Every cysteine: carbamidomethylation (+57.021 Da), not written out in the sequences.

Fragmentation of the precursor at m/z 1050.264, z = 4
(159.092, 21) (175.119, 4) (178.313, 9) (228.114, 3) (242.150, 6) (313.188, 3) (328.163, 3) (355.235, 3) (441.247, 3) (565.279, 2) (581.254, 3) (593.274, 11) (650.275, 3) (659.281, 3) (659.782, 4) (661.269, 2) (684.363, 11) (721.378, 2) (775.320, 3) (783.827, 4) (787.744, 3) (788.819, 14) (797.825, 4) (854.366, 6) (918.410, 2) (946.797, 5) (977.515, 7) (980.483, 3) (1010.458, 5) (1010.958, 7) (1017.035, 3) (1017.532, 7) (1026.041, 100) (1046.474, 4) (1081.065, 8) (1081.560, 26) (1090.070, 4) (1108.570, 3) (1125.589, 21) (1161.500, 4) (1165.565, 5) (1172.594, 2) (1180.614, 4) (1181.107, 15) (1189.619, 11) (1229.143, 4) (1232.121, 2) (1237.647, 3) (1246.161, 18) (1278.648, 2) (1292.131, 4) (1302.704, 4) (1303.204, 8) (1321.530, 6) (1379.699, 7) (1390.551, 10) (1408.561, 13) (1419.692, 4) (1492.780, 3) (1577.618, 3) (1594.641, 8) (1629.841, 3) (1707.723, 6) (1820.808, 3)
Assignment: FPANYPNNQN[+0.9840]CSWIIQAQPPLNHITLSFTHFELER
Estimated probability: 80%
Alternative assignments: PFANYPNNQN[+0.9840]CSWIIQAQPPLNHITLSFTHFELER (10%)
Two adjacent residues could be the other way round.
Fragment annotation for the leading candidate: 175.12 y1 | 1165.57 y9 | 1278.65 y10 | 1379.70 y11 | 1492.78 y12 | 1629.84 y13 | 977.52 y16 2+ | 1026.04 y17 2+ | 684.36 y17 3+ | 1090.07 y18 2+ | 1125.59 y19 2+ | 1189.62 y20 2+ | 1246.16 y21 2+ | 1302.70 y22 2+ | 593.27 b5 | 918.41 b8 | 1046.47 b9 | 1161.50 b10 | 1321.53 b11 | 1408.56 b12 | 1594.64 b13 | 1707.72 b14 | 1820.81 b15 | 1017.04 y17-H2O 2+ | 1017.53 y17-NH3 2+ | 1081.07 y18-H2O 2+ | 1081.56 y18-NH3 2+ | 1180.61 y20-H2O 2+ | 1181.11 y20-NH3 2+ | 1237.65 y21-NH3 2+ | 1390.55 b12-H2O | 1577.62 b13-NH3 | 565.28 a5 | 242.15 internal-IQ | 313.19 internal-IQA | 328.16 internal-QAQ | 355.24 internal-IIQ | 441.25 internal-IQAQ | 159.09 Imm-W | 1303.20 y22 2+ isotope

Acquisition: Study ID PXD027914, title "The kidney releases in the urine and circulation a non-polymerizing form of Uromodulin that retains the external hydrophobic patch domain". organism=Homo sapiens. The sample: method: Orbitrap Fusion Lumos, trypsin digest, EThcD. Digestion protease: trypsin. Fragmentation used: HCD.